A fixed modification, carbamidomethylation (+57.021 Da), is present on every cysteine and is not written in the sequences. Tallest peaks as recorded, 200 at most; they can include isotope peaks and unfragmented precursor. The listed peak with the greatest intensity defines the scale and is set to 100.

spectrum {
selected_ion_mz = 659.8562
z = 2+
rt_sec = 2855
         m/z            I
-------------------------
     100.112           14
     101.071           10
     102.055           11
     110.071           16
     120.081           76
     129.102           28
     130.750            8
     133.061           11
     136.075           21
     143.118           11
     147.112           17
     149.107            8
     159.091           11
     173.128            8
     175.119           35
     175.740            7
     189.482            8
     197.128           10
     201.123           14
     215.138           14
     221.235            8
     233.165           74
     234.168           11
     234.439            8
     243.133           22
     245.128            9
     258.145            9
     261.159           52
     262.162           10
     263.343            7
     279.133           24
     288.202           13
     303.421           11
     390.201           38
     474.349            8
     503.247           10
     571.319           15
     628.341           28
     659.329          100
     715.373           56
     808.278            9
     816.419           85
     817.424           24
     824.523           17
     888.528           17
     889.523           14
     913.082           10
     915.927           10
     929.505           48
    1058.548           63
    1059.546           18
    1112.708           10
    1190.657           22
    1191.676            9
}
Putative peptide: FLEITSGPGELR, probability 99%
Molecular formula: C59H95N15O19; Theoretical neutral mass: 1317.6929 Da; Precursor error: +3.8 ppm; Backbone bonds with an ion: 8 of 11; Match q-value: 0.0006; From protein: Mce-family protein Mce4B (mce4B, I6X7G8); Position in protein: 112-123; Species: Mycobacterium tuberculosis
Labelled peaks: 175.12 = y1 +R; 288.20 = y2 +L; 571.32 = y5 +PGE; 628.34 = y6 +G; 715.37 = y7 +S; 816.42 = y8 +T; 929.51 = y9 +I; 1058.55 = y10 +E; 261.16 = b2 +FL; 390.20 = b3 +E; 233.17 = a2; 197.13 = IT-18 internal; 215.14 = IT internal; 243.13 = LE internal; 102.06 = E immonium; 120.08 = F immonium; 234.17 = a2 13C; 262.16 = b2 13C; 817.42 = y8 13C; 1059.55 = y10 13C

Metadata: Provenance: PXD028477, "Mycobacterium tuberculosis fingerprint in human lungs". The study's record names Homo sapiens and Mycobacterium tuberculosis H37Rv. Protease for the digest: trypsin. Acquisition was done on Q Exactive HF-X.